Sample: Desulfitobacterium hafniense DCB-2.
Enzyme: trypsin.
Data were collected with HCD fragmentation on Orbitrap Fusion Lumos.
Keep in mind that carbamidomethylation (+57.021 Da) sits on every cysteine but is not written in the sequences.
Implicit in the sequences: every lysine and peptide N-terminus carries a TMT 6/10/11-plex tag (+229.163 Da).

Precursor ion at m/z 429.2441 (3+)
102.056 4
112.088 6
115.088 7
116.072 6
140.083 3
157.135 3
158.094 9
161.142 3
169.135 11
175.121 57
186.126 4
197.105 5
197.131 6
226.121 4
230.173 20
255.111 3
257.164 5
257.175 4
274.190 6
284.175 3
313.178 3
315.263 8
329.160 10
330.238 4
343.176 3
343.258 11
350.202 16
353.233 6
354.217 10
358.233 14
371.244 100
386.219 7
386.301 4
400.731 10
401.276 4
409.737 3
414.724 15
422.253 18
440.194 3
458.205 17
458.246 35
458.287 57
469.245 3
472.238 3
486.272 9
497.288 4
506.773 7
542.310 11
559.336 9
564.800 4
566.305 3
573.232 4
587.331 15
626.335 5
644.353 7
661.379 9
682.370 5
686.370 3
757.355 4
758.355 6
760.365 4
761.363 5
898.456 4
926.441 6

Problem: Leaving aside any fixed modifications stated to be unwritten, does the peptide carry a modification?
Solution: No reportable modification.

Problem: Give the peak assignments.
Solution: 175.121 y1 +R, 274.190 y2 +V, 371.244 y3 +P, 186.126 y3^2+, 486.272 y4 +D, 350.202 y6^2+ +GR, 414.724 y7^2+ +E, 472.238 y8^2+ +D, 343.258 b1 +I, 458.287 b2 +D, 587.331 b3 +E, 644.353 b4 +G, 400.731 b5^2+ +R, 458.246 b6^2+ +D, 506.773 b7^2+ +P, 158.094 y1-17, 257.164 y2-17, 353.233 y3-18, 354.217 y3-17, 469.245 y4-17, 313.178 y5-17^2+, 682.370 y6-17, 926.441 y8-17, 898.456 b6-17, 315.263 a1, 559.336 a3, 169.135 internal PV-28, 197.131 internal PV, 329.160 internal GRD, 343.176 internal EGR, 458.205 internal DEGR, 102.056 Imm-E, 112.088 Imm-R-17, 230.173 cleaved tag

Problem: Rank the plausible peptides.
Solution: IDEGRDPVR (confidence 0.99)

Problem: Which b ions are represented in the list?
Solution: b1, b2, b3, b4, b5, b6 and b7.

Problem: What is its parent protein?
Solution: Riboflavin biosynthesis protein RibD (Dhaf_2808, B8FXB3), residues 209 to 217.

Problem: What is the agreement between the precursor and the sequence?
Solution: By calculation the m/z is 429.2402, which means an error of +9.0 ppm.

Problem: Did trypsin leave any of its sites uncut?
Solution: 1; cleavage was missed after R5.